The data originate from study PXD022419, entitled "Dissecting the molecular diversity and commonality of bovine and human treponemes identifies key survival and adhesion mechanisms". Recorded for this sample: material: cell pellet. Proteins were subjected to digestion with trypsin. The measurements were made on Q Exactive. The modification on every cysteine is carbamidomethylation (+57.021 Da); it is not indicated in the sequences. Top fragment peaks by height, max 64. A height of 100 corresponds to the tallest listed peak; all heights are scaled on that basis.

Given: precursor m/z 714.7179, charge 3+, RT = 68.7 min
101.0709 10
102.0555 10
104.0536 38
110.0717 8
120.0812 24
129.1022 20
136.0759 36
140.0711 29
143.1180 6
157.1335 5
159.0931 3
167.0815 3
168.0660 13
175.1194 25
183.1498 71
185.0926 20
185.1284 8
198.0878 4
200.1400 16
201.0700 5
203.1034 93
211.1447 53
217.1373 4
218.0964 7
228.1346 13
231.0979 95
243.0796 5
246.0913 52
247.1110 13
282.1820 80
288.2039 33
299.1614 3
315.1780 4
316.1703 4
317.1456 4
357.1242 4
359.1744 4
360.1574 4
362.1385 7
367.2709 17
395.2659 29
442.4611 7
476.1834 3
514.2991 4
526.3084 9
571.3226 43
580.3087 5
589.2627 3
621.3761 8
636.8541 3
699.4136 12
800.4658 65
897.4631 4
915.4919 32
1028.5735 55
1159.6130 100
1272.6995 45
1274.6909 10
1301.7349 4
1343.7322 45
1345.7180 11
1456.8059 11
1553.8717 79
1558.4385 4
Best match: TEMNLPIAIMLDTKGPEIR
How sure: 0.99
Mods: none; Formula: C93H160N24O29S2; Error: +4.4 ppm; Share of listed intensity explained: 80%; Cleavages seen: 16 of 18; Source protein: Pyruvate kinase (pyk, A0AAE6M8U2); Location: 55-73; Neutral mass: 2141.132 Da; Order taken from the database: T1-E2, P16-E17
Fragment ions: y1 175.1194, y2 288.2039, y4 514.2991, y5 571.3226, y6 699.4136, y7 800.4658, y8 915.4919, y9 1028.5735, y10 1159.6130, y10²⁺ 580.3087, y11 1272.6995, y11²⁺ 636.8541, y12 1343.7322, y13 1456.8059, y14 1553.8717, b2 231.0979, b3 362.1385, b4 476.1834, b5 589.2627, a2 203.1034, int. IA-CO 157.1335, int. LP-CO 183.1498, int. IA 185.1284, int. NL-CO 200.1400, int. LP 211.1447, int. MN-CO 218.0964, int. NL 228.1346, int. MN 246.0913, int. PIA 282.1820, int. AIM 316.1703, int. MNL 359.1744, int. MLD 360.1574, int. LPIA 395.2659, int. PIAIM 526.3084, Imm-E 102.0555, Imm-M 104.0536